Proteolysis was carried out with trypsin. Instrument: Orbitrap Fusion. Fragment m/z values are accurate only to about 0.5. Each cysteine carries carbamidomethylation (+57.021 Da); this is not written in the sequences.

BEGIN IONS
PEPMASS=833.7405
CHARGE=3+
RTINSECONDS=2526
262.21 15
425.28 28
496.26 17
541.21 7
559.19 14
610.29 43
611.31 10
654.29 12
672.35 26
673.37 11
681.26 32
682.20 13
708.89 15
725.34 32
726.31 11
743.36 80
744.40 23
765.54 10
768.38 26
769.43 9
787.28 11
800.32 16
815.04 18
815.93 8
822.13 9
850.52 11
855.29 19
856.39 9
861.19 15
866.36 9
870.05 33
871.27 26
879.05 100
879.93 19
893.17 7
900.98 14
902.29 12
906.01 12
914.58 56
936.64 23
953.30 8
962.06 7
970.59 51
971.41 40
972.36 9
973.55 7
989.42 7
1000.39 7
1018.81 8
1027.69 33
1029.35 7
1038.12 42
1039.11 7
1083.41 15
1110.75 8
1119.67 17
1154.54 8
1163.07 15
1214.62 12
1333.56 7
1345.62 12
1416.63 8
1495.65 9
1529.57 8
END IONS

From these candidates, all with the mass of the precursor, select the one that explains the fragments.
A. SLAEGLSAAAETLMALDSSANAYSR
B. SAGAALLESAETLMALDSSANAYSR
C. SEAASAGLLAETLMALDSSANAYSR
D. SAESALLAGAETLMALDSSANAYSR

Choice D, SAESALLAGAETLMALDSSANAYSR. Matched b and y ions by option: 19 for A, 19 for B, 20 for C and 25 for D.

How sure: very high
Marked peaks: 262.21 is y2+ | 425.28 is y3+ | 496.26 is y4+ | 541.21 is b6-H2O+ | 559.19 is b6+ | 610.29 is y5+ | 611.31 is y5+ iso1 | 654.29 is b7-H2O+ | 672.35 is b7+ | 681.26 is y6+ | 682.20 is y6+ iso1 | 708.89 is b15++ | 725.34 is b8-H2O+ | 726.31 is b8-H2O+ iso1 | 743.36 is b8+ | 744.40 is b8+ iso1 | 765.54 is b16++ | 768.38 is y7+ | 769.43 is y7+ iso1 | 800.32 is b9+ | 815.04 is y15++ | 850.52 is y16++ | 855.29 is y8+ | 856.39 is y8+ iso1 | 866.36 is b18++ | 870.05 is y17-H2O++ | 879.05 is y17++ | 900.98 is b19-H2O++ | 914.58 is y18++ | 936.64 is b20-H2O++ | 953.30 is y9-NH3+ | 962.06 is y19-H2O++ | 970.59 is y9+ | 971.41 is y9+ iso1 | 1000.39 is b11+ | 1027.69 is y20++ | 1038.12 is b22++ | 1083.41 is y10+ | 1110.75 is b23-H2O++ | 1119.67 is b23++ | 1154.54 is y11+ | 1163.07 is b24++ | 1214.62 is b13+ | 1345.62 is b14+ | 1416.63 is b15+ | 1529.57 is b16+